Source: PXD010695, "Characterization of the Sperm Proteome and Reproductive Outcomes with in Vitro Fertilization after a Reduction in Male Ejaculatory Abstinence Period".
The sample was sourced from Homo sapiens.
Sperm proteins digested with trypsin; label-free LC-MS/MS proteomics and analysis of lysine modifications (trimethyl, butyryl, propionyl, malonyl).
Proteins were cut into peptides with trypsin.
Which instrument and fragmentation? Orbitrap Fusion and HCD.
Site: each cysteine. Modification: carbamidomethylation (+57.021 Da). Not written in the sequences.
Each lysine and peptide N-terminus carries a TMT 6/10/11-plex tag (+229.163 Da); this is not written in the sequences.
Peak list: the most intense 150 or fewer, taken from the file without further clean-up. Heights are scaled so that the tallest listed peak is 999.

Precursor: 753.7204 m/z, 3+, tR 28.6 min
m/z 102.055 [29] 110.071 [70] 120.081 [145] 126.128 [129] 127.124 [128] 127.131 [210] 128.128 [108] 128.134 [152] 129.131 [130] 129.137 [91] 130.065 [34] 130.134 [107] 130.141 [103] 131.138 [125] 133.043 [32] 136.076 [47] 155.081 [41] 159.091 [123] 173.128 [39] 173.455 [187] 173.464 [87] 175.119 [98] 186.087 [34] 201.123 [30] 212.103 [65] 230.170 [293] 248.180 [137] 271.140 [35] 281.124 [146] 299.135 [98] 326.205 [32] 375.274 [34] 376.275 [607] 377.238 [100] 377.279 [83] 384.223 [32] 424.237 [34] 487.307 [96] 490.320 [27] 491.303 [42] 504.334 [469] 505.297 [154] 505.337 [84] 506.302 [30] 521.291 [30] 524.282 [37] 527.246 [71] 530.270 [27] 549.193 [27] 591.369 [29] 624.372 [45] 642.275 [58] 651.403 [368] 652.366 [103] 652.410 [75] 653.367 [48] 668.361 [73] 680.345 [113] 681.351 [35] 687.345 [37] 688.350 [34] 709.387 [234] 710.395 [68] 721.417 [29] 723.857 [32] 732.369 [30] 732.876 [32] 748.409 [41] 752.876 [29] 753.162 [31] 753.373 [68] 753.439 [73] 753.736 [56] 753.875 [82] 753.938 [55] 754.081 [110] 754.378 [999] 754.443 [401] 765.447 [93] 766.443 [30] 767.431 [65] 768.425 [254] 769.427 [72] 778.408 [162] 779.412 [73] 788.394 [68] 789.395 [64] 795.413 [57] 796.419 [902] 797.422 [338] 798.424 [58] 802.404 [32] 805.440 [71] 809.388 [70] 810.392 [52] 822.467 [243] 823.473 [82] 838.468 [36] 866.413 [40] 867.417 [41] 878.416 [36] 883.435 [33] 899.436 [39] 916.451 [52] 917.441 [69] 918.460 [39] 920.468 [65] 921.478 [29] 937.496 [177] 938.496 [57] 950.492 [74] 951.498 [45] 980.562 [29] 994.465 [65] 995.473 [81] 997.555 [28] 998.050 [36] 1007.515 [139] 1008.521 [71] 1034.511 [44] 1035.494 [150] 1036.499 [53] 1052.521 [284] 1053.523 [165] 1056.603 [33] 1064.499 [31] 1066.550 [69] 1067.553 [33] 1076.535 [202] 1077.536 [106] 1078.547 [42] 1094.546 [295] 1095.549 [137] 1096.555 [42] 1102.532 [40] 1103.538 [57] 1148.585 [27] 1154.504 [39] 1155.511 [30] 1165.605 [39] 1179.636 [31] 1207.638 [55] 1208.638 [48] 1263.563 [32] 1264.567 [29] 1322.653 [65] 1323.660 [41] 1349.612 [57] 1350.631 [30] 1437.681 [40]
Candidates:
1. FQFGSPGGSIDDGNFQK, probability 0.99
Elemental formula: C96[13C]8H153N23[15N]2O31; Matched intensity: 66%; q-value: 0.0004; Order not shown by the fragments: P6-G7
Marked peaks: 120.081 (immonium F), 126.128 (reporter ion), 127.124 (reporter ion), 127.131 (reporter ion), 128.128 (reporter ion), 128.134 (reporter ion), 129.131 (reporter ion), 129.137 (reporter ion), 130.134 (reporter ion), 130.141 (reporter ion), 131.138 (reporter ion), 155.081 (internal PG), 173.128 (internal SI-CO), 201.123 (internal SI), 212.103 (internal PGG), 230.170 (cleaved tag), 299.135 (internal GSPG), 326.205 (y3 2+), 376.275 (y1), 377.238 (b1), 377.279 (y1 isotope), 487.307 (y2-NH3), 504.334 (y2), 505.297 (b2), 505.337 (y2 isotope), 506.302 (b2 isotope), 527.246 (internal PGGSID), 624.372 (a3), 651.403 (y3), 652.366 (b3), 652.410 (y3 isotope), 653.367 (b3 isotope), 709.387 (b4), 710.395 (b4 isotope), 723.857 (y12-NH3 2+), 732.369 (y12 2+), 732.876 (y12 2+ isotope), 765.447 (y4), 766.443 (y4 isotope), 768.425 (a5), 769.427 (a5 isotope), 778.408 (b5-H2O), 779.412 (b5-H2O isotope), 796.419 (b5), 797.422 (b5 isotope), 798.424 (b5 2nd isotope), 805.440 (y5-NH3), 822.467 (y5), 823.473 (y5 isotope), 920.468 (y6-NH3), 921.478 (y6-NH3 isotope), 937.496 (y6), 938.496 (y6 isotope), 950.492 (b7), 951.498 (b7 isotope), 1007.515 (b8), 1008.521 (b8 isotope), 1034.511 (y7-H2O), 1035.494 (y7-NH3), 1036.499 (y7-NH3 isotope), 1052.521 (y7), 1053.523 (y7 isotope), 1066.550 (a9), 1067.553 (a9 isotope), 1076.535 (b9-H2O), 1077.536 (b9-H2O isotope), 1078.547 (b9-H2O 2nd isotope), 1094.546 (b9), 1095.549 (b9 isotope), 1096.555 (b9 2nd isotope), 1148.585 (y8-NH3), 1165.605 (y8), 1179.636 (a10), 1207.638 (b10), 1208.638 (b10 isotope), 1322.653 (b11), 1323.660 (b11 isotope), 1437.681 (b12)